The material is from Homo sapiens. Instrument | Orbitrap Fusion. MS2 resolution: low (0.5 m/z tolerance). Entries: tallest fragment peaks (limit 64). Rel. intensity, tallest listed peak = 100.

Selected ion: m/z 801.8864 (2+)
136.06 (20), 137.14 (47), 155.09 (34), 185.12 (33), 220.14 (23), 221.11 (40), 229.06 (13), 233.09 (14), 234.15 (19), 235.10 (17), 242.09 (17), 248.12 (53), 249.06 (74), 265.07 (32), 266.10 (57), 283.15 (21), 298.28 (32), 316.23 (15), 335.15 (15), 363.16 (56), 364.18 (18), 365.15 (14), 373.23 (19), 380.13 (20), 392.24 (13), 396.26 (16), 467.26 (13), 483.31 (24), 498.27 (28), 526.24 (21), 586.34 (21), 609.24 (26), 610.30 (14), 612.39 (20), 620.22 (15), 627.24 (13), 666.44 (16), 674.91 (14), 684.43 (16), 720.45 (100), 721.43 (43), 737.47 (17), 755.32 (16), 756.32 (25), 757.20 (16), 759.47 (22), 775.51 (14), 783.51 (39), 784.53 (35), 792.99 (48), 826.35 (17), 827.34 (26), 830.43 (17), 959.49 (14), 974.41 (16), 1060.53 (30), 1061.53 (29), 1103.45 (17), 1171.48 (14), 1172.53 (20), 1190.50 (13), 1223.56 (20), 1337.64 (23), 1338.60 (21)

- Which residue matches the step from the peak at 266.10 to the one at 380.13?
  Observed difference: 114.03. Matching residue: asparagine (N). Residue mass: 114.04.

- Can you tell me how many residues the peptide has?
  13 residues long.

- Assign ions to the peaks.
  * 155.09 = y1
* 283.15 = y2
* 396.26 = y3
* 483.31 = y4
* 612.39 = y5
* 759.47 = y6
* 830.43 = y7
* 959.49 = y8
* 1060.53 = y9
* 1223.56 = y10
* 1337.64 = y11
* 266.10 = b2
* 380.13 = b3
* 137.14 = y1-H2O
* 248.12 = b2-H2O
* 249.06 = b2-NH3
* 363.16 = b3-NH3
* 526.24 = b4-NH3
* 627.24 = b5-NH3
* 755.32 = b6-H2O
* 756.32 = b6-NH3
* 826.35 = b7-H2O
* 827.34 = b7-NH3
* 974.41 = b8-NH3
* 1103.45 = b9-NH3
* 1190.50 = b10-NH3
* 792.99 = precursor-H2O++
* 136.06 = Y immonium
* 364.18 = b3-NH3 M+1
* 757.20 = b6-NH3 M+1
* 1338.60 = y11 M+1

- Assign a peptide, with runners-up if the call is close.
  QHNYTEAFESLQK[Label:13C(6)15N(2)]
Probability correct: 0.99

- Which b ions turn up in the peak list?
  b2 and b3.